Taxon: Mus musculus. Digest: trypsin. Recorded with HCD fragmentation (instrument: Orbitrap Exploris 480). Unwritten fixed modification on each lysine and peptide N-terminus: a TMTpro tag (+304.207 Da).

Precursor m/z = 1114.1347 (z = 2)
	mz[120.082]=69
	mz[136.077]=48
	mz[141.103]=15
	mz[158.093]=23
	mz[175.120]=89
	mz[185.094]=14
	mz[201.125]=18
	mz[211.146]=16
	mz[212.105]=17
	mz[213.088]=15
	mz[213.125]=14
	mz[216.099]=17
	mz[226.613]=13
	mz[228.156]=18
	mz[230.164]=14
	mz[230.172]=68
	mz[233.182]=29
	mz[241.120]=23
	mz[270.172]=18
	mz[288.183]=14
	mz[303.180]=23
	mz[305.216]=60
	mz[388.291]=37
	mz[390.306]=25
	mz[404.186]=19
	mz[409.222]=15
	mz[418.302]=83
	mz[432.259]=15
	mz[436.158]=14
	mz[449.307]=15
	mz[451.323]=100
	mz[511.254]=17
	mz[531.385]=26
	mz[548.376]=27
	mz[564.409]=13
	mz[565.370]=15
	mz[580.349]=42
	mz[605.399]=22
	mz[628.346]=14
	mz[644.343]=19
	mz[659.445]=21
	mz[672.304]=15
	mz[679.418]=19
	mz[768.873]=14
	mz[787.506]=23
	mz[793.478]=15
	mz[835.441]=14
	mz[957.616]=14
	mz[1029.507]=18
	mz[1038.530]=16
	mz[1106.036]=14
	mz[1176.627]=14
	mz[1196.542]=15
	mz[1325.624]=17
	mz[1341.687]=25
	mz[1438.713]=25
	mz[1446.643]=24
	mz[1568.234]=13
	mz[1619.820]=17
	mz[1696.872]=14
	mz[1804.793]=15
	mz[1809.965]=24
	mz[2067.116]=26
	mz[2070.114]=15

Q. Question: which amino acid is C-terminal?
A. Residue: arginine (R).

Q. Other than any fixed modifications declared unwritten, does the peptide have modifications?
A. Modifications to report: none.

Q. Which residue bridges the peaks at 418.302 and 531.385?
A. They sit 113.083 apart, and that matches leucine or isoleucine (L/I) (residue mass 113.084).

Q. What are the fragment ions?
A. 175.120 y1 | 409.222 y3 | 1029.507 y8 | 1341.687 y11 | 1696.872 y14 | 1809.965 y15 | 418.302 b1 | 531.385 b2 | 659.445 b3 | 787.506 b4 | 957.616 b6 | 158.093 y1-17 | 390.306 a1 | 120.082 imm F | 136.077 imm Y | 305.216 cleaved tag

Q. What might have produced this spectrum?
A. LLQQVAQIYQSIEFSR
Confidence: 0.99

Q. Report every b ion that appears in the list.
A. b1, b2, b3, b4 and b6.

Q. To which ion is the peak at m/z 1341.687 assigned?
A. m/z 1341.687 is labelled y11, which refers to the last 11 residues (AQIYQSIEFSR), charge 1+.